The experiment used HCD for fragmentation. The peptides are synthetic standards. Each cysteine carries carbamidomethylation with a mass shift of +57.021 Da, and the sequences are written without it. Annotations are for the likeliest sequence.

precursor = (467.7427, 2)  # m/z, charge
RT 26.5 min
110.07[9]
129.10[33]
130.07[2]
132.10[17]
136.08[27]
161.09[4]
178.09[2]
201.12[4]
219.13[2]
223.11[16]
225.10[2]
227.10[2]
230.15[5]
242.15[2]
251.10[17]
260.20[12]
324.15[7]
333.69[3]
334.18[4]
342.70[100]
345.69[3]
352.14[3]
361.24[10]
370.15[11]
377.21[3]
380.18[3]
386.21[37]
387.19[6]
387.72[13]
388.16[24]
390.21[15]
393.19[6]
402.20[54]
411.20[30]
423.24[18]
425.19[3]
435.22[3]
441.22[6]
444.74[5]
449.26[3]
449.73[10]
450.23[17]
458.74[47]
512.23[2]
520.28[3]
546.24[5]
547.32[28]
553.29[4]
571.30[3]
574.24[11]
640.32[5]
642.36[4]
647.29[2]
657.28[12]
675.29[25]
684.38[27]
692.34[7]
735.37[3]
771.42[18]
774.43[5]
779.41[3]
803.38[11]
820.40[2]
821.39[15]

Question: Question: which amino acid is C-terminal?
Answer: Leucine or isoleucine [L/I].

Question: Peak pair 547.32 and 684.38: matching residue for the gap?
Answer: The spacing of 137.06 matches histidine (H), whose residue mass is 137.06.

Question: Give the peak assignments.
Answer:
- y1, 132.10
- y2, 260.20
- y3, 361.24
- y4, 547.32
- y5, 684.38
- y5++, 342.70
- y6, 771.42
- y6++, 386.21
- b2, 251.10
- b3, 388.16
- b4, 574.24
- b5, 675.29
- b6, 803.38
- b6++, 402.20
- y5-H2O++, 333.69
- y5-NH3++, 334.18
- y6-H2O++, 377.21
- b3-H2O, 370.15
- b5-H2O, 657.28
- b6-H2O++, 393.19
- a2, 223.11
- a4, 546.24
- a5, 647.29
- parent-H2O++, 458.74
- internal-SH, 225.10
- internal-TK, 230.15
- internal-HW, 324.15
- internal-HWT, 425.19
- internal-SHWT, 512.23
- internal-HWTK, 553.29
- H immonium, 110.07
- Y immonium, 136.08

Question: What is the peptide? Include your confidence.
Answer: YSHWTKL
Certainty: 99%

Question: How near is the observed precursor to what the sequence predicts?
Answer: The theoretical m/z is 467.7427, which gives an error of 0.0 ppm.